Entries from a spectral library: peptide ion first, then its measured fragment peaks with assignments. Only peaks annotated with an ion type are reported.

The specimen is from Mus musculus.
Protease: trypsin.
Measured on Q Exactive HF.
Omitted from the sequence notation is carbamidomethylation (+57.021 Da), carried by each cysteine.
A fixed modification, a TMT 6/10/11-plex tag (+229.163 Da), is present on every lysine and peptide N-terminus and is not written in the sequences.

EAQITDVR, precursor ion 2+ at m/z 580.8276
102.056 <2> [immonium E] 112.088 <2> [immonium R-NH3] 158.093 <7> [y1-NH3] 175.120 <26> [y1] 200.103 <2> [int(AQ)] 230.171 <59> [cleaved tag]
257.162 <9> [y2-NH3] 274.188 <100> [y2] 331.219 <15> [a1] 359.214 <30> [b1] 430.251 <8> [b2] 530.313 <3> [a3]
558.310 <18> [b3] 654.370 <2> [b4-NH3] 671.391 <5> [b4] 772.444 <3> [b5] 870.445 <2> [b6-NH3] 887.469 <22> [b6]
Confidence: high, 99%

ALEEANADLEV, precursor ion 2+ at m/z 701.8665
102.056 <12> [immonium E] 118.087 <25> [y1] 186.088 <38> [int(AN)] 215.140 <9> [int(LE-CO)] 229.119 <67> [y2-H2O] 230.171 <98> [cleaved tag]
243.135 <10> [int(LE)] 301.114 <8> [int(NAD)] 301.208 <31> [b1] 414.292 <35> [b2] 515.340 <11> [a3] 543.336 <49> [b3]
672.378 <98> [b4] 743.416 <75> [b5] 857.455 <30> [b6] 1026.500 <8> [b8-NH3] 1043.522 <100> [b8]
Confidence: high, 99%

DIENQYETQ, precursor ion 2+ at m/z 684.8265
101.072 <12> [immonium Q] 102.056 <19> [immonium E] 136.076 <92> [immonium Y] 147.077 <100> [y1] 230.114 <15> [y2-H2O] 230.171 <36> [cleaved tag]
231.098 <16> [y2-NH3] 243.109 <6> [int(NQ)] 248.125 <65> [y2] 265.119 <6> [int(YE-CO)] 293.114 <8> [int(YE)] 345.198 <36> [b1]
430.288 <44> [a2] 458.283 <46> [b2] 559.330 <9> [a3] 587.326 <57> [b3] 673.374 <8> [a4] 701.368 <47> [b4]
801.432 <27> [a5] 812.402 <6> [b5-NH3] 829.427 <75> [b5] 964.496 <11> [a6] 975.461 <4> [b6-NH3] 992.492 <15> [b6]
1093.540 <5> [a7] 1121.534 <10> [b7]
Confidence: high, 99%